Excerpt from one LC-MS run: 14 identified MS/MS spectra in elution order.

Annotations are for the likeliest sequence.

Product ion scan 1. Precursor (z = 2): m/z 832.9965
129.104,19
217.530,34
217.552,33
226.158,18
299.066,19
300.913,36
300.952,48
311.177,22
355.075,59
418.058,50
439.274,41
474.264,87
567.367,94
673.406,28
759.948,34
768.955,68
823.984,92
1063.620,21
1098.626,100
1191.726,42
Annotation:
474.26 y4
673.41 y6 +AK
1098.63 y11
768.96 y16++
226.16 b2 +KP
439.27 b5 +AAA
567.37 b6 +K
1063.62 b12
1191.73 b13 +K
759.95 b16++ +PTE
129.10 y1-H2O
823.98 prec-H2O++
311.18 internal PAAA
Possible identities:
1. KPAAAKPAASVAKPTEK (fairly high, 90%)

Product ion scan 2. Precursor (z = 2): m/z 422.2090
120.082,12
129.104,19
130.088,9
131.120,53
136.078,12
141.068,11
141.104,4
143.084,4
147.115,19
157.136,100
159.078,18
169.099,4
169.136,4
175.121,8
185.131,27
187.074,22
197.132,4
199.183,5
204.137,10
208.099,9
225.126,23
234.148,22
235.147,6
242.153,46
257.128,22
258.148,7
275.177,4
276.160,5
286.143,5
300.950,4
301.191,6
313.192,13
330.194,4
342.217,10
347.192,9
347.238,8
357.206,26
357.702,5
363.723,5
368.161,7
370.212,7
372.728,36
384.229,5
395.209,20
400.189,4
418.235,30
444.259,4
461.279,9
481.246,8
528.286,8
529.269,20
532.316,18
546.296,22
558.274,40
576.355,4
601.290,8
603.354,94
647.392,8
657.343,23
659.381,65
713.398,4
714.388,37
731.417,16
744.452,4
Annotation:
175.12 y1 +R
395.21 y3 +GY
558.27 y4 +Y
657.34 y5 +V
187.07 b2 +GE
286.14 b3 +V
159.08 a2
258.15 a3
136.08 Imm-Y
Possible identities:
1. GEVYGYR (fairly high, 85%)
2. something unlisted (very low, 15%)
Another precursor seems to contribute: VPAFKPGK, charge 2, m/z 422.26; its peaks: y1 147.12, b2 197.13, y2 204.14, y3 301.19, y5 576.36, y6 647.39, y7 744.45

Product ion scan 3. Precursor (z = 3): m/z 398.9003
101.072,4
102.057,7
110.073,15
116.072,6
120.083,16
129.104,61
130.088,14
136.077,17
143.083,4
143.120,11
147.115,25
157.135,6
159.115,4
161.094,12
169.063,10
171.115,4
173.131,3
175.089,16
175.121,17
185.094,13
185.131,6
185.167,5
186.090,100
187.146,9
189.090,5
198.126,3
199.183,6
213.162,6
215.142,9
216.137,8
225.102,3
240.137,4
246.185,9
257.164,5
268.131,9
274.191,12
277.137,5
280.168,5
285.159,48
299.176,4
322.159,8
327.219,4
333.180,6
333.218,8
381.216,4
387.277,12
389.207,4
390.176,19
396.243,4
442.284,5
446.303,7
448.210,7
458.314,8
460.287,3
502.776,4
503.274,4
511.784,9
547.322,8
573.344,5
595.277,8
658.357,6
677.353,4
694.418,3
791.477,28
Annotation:
147.12 y1 +K
246.19 y2 +V
333.22 y3 +S
446.30 y4 +I
694.42 y6 +TF
791.48 y7 +P
396.24 y7++
460.29 y8++ +K
547.32 y10++ +SS
189.09 b2 +TS
129.10 y1-H2O
130.09 y1-NH3
215.14 y4-NH3++
161.09 a2
120.08 Imm-F
Possible identities:
1. TSSKPTFISVK (high, 99%)

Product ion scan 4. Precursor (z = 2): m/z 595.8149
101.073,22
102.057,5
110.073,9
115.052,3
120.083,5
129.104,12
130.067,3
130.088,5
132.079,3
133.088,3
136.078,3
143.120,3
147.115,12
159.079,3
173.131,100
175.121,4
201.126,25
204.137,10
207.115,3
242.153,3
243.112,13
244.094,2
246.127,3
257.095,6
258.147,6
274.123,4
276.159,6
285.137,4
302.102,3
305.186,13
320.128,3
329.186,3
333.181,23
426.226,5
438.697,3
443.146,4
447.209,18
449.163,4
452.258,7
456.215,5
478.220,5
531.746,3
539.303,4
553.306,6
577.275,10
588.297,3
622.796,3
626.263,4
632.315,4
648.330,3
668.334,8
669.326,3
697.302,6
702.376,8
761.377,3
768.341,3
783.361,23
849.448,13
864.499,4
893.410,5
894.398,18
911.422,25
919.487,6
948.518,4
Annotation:
175.12 y1 +R
426.23 y3 +HN
702.38 y5 +YL
849.45 y6 +F
948.52 y7 +V
115.05 b2 +GG
243.11 b3 +Q
101.07 Imm-Q
110.07 Imm-H
120.08 Imm-F
136.08 Imm-Y
Possible identities:
1. GGQVFYLHNR (fairly high, 90%)
Another precursor seems to contribute: HFPDEAAEQEDEGAIK, charge 3, m/z 595.94; its peaks: y1 147.12, b2 285.14, b5 626.26, b6 697.30, y7 761.38, b7 768.34

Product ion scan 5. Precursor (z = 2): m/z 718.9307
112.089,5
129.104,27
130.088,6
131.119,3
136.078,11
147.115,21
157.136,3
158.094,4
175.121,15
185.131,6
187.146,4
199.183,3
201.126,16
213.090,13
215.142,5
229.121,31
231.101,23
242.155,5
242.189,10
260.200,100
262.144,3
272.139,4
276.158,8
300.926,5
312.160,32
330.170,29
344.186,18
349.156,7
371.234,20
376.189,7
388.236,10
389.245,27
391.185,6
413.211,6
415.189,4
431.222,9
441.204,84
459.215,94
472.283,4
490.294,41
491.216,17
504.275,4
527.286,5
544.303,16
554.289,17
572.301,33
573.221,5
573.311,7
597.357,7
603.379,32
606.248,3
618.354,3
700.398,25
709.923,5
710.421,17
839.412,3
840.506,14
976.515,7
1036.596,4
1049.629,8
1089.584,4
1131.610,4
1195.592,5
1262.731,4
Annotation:
175.12 y1 +R
388.24 y3 +VN
840.51 y7
185.13 b2 +LA
597.36 b7
1049.63 b11
1262.73 b13 +VN
158.09 y1-NH3
272.14 y2-NH3
490.29 y8-NH3++
1036.60 y9-NH3
618.35 y12-NH3++
157.14 a2
709.92 prec-H2O++
710.42 prec-NH3++
112.09 Imm-R-NH3
Possible identities:
1. LAAGAGRPIIEVNR (fairly high, 90%)

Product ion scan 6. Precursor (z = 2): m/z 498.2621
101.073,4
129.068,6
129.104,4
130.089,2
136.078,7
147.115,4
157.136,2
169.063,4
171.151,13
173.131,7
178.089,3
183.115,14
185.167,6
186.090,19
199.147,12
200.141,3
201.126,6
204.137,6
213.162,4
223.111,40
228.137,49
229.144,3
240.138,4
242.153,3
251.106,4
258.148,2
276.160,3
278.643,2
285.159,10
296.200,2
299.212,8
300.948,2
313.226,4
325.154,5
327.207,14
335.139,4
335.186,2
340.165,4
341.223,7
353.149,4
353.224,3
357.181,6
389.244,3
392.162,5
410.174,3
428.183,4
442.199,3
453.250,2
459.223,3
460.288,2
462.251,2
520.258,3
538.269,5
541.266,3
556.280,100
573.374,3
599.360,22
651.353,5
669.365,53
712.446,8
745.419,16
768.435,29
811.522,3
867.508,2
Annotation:
147.12 y1 +K
276.16 y2 +E
389.24 y3 +I
460.29 y4 +A
573.37 y5 +I
745.42 y7 +GD
251.11 b2 +SY
129.10 y1-H2O
130.09 y1-NH3
258.15 y2-H2O
223.11 a2
136.08 Imm-Y
Possible identities:
1. SYGDIAIEK (fairly high, 90%)

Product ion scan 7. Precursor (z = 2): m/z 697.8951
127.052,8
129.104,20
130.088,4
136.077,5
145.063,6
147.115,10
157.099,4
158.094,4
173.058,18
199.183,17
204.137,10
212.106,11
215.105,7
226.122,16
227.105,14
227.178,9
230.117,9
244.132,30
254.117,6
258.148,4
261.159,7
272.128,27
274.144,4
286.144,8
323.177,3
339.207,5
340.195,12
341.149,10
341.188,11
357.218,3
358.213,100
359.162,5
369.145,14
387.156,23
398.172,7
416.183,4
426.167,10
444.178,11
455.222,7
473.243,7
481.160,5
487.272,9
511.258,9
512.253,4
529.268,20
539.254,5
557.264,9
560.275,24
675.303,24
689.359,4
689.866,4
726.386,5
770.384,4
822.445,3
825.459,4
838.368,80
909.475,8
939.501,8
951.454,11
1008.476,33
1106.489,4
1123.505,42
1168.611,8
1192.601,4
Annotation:
147.12 y1 +K
726.39 y6
825.46 y7 +V
939.50 y8 +N
1168.61 y10 +TQ
227.18 b2 +II
129.10 y1-H2O
130.09 y1-NH3
199.18 a2
Possible identities:
1. IITQNVDDLHVK (fairly high, 90%)

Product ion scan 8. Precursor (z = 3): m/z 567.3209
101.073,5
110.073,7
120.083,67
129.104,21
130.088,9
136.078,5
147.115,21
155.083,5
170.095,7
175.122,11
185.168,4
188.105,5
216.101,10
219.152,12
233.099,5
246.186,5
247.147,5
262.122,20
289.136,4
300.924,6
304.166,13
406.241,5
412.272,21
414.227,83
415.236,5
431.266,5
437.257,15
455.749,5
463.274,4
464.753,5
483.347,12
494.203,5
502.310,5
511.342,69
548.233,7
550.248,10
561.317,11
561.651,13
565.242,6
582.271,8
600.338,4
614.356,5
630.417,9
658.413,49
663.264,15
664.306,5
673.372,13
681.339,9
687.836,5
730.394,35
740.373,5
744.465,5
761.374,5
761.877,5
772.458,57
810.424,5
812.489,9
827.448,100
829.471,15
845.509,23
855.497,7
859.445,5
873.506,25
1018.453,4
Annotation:
147.12 y1 +K
246.19 y2 +V
431.27 y4 +NA
502.31 y5 +A
673.37 y7 +GN
730.39 y8 +G
827.45 y9 +P
414.23 y9++
464.75 y10++ +T
412.27 b4
511.34 b5 +V
658.41 b6 +F
772.46 b7 +N
873.51 b8 +T
437.26 b8++
129.10 y1-H2O
130.09 y1-NH3
810.42 y9-NH3
455.75 y10-H2O++
855.50 b8-H2O
483.35 a5
630.42 a6
744.47 a7
845.51 a8
561.32 prec-H2O+++
155.08 internal PG
188.11 internal NT-CO
216.10 internal NT
219.15 internal VF-CO
247.15 internal VF
262.12 internal FN
120.08 Imm-F
561.65 prec-H2O+++ iso1
Possible identities:
1. RGVVVFNTPGGNANAVK (high, 99%)

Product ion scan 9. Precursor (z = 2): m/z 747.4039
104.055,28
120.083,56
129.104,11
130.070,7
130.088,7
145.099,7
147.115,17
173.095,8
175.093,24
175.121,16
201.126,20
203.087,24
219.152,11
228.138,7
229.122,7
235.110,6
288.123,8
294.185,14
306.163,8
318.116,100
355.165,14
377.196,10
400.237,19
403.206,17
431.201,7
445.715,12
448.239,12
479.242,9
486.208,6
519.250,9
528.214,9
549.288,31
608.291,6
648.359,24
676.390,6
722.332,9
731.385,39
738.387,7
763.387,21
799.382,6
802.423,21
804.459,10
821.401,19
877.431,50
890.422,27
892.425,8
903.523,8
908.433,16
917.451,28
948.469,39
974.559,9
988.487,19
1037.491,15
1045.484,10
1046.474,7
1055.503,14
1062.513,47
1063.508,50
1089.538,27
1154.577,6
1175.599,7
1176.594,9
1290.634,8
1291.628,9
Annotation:
175.12 y1 +R
400.24 y3 +PQ
676.39 y5 +YI
974.56 y8 +AVQ
738.39 prec-H2O++
Possible identities:
1. AAVDYAVQYIPQR (fairly high, 90%)

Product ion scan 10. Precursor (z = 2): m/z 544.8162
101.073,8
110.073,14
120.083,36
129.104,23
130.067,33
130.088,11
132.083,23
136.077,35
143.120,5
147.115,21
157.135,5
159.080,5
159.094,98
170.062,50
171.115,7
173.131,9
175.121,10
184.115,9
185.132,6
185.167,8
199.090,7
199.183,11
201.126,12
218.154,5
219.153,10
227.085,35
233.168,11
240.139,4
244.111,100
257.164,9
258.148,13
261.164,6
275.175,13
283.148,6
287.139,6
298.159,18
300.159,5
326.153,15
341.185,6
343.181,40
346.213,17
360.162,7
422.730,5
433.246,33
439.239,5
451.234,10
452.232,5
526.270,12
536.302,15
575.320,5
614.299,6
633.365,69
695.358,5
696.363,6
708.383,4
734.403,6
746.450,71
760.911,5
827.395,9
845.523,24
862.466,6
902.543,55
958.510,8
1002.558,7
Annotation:
147.12 y1 +K
275.18 y2 +Q
346.21 y3 +A
433.25 y4 +S
633.37 y6 +SL
746.45 y7 +I
845.52 y8 +V
902.54 y9 +G
244.11 b2 +WG
343.18 b3 +V
129.10 y1-H2O
130.09 y1-NH3
257.16 y2-H2O
258.15 y2-NH3
536.30 prec-NH3++
159.08 internal SA
173.13 internal IS-CO
201.13 internal IS
287.14 internal SAQ
101.07 Imm-Q
159.09 Imm-W
Possible identities:
1. WGVISLSAQK (high, 99%)

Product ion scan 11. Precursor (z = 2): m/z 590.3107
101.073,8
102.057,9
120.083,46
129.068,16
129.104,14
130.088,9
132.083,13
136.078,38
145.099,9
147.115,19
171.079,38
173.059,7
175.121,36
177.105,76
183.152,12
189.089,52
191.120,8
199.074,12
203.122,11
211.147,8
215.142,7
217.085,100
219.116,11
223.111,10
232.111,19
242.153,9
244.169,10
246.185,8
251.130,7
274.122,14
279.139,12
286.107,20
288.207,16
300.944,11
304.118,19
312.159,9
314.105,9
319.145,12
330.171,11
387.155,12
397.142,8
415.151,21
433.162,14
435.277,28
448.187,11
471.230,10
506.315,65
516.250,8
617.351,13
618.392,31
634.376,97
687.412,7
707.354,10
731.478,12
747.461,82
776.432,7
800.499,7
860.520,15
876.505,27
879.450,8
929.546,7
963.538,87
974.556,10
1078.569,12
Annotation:
175.12 y1 +R
288.21 y2 +I
435.28 y3 +F
506.32 y4 +A
634.38 y5 +Q
747.46 y6 +L
876.51 y7 +E
963.54 y8 +S
1078.57 y9 +D
217.09 b2 +TD
304.12 b3 +S
433.16 b4 +E
617.35 y5-NH3
199.07 b2-H2O
286.11 b3-H2O
415.15 b4-H2O
189.09 a2
191.12 internal AF-CO
219.12 internal AF
242.15 internal LQ
312.16 internal SEL-H2O
330.17 internal SEL
101.07 Imm-Q
102.06 Imm-E
120.08 Imm-F
Possible identities:
1. TDSELQAFIR (high, 99%)

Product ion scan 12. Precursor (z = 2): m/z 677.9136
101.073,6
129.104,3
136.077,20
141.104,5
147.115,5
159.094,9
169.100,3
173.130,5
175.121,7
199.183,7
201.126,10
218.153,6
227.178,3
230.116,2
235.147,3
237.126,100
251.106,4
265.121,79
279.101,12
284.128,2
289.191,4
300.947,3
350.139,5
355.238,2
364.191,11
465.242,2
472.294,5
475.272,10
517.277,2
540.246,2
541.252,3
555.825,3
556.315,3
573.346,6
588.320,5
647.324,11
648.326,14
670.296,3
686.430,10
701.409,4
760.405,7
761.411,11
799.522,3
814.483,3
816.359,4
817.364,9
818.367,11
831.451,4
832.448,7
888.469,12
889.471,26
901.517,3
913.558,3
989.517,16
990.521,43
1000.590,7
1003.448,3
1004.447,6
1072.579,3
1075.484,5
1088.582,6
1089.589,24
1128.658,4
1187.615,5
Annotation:
175.12 y1 +R
472.29 y4 +PLS
573.35 y5 +T
686.43 y6 +I
913.56 y8 +NI
1000.59 y9 +S
1128.66 y10 +Q
227.18 b2 +LI
355.24 b3 +Q
556.32 b5 +SN
555.83 y10-H2O++
199.18 a2
101.07 Imm-Q
Possible identities:
1. LIQSNIITPLSR (fairly high, 90%)

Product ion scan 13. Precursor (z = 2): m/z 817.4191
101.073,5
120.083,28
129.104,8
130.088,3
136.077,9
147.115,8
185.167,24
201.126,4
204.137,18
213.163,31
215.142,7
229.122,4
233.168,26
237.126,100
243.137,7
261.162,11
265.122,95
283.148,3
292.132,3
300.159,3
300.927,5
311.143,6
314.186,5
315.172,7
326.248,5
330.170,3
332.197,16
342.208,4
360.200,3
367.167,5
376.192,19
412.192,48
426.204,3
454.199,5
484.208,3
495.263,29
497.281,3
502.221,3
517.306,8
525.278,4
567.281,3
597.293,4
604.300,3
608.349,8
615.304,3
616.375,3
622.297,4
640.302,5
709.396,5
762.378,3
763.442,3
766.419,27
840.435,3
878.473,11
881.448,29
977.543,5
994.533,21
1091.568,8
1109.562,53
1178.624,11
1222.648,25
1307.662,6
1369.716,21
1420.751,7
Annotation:
147.12 y1 +K
204.14 y2 +G
332.20 y3 +Q
495.26 y4 +Y
608.35 y5 +I
709.40 y6 +T
766.42 y7 +G
881.45 y8 +D
994.53 y9 +L
1109.56 y10 +D
1222.65 y11 +I
1369.72 y12 +F
265.12 b2 +TY
412.19 b3 +F
525.28 b4 +I
640.30 b5 +D
129.10 y1-H2O
130.09 y1-NH3
314.19 y3-H2O
315.17 y3-NH3
622.30 b5-H2O
237.13 a2
497.28 a4
201.13 internal ID-CO
215.14 internal TI
229.12 internal ID
233.17 internal FI-CO
261.16 internal FI
283.15 internal YF-CO
292.13 internal YQ
311.14 internal YF
342.21 internal IDL
376.19 internal FID
101.07 Imm-Q
120.08 Imm-F
136.08 Imm-Y
Possible identities:
1. TYFIDLDGTIYQGK (high, 99%)

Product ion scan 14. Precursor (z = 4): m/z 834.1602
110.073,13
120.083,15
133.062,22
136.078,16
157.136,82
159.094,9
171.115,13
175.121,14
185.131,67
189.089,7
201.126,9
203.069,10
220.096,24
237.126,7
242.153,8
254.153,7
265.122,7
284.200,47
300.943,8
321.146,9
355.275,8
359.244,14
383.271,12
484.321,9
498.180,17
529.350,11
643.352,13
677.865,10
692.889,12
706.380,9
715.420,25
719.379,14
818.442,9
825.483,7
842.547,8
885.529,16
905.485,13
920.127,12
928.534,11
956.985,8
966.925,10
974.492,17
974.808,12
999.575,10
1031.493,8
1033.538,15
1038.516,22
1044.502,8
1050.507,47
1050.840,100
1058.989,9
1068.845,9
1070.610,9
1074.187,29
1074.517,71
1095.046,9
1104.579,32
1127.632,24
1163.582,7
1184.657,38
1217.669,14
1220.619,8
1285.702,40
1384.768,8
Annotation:
175.12 y1 +R
719.38 y6
818.44 y7 +V
905.49 y8 +S
1033.54 y9 +Q
1104.58 y10 +A
1217.67 y11 +L
677.87 y12++ +H
706.38 y13++ +G
956.99 y18++
1038.52 y19++ +Y
1095.05 y20++ +I
1163.58 y21++ +H
1220.62 y22++ +N
1031.49 y28+++
1050.51 y29+++ +G
1074.19 y30+++ +A
185.13 b2 +IA
242.15 b3 +G
1058.99 b20++
157.14 a2
110.07 Imm-H
136.08 Imm-Y
1050.84 y29+++ iso1
1074.52 y30+++ iso1
Possible identities:
1. IAGGDYSMVNHIYGSDELGHLAQSVNELSTR (high, 99%)
Another precursor seems to contribute: VAIVTGGGQGIGEGIALR, charge 2, m/z 834.48; its peaks: b2 171.12, b3 284.20, y3 359.24, b4 383.27, b5 484.32, y5 529.35, y7 715.42, y9 885.53, y11 1070.61, y12 1127.63, y13 1184.66, y14 1285.70, y15 1384.77

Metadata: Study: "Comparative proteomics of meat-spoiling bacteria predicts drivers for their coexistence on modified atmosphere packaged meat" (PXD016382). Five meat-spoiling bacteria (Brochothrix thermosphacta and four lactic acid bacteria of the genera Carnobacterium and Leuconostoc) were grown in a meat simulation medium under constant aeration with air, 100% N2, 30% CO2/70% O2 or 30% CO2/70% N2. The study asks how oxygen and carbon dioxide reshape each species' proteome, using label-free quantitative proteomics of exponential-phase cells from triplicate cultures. Recorded for this sample: material: bacterial cells; medium: meat simulation medium; time: exponential growth phase. Cleavage enzyme: trypsin. The instrument was Q Exactive HF-X, and the fragmentation method was HCD.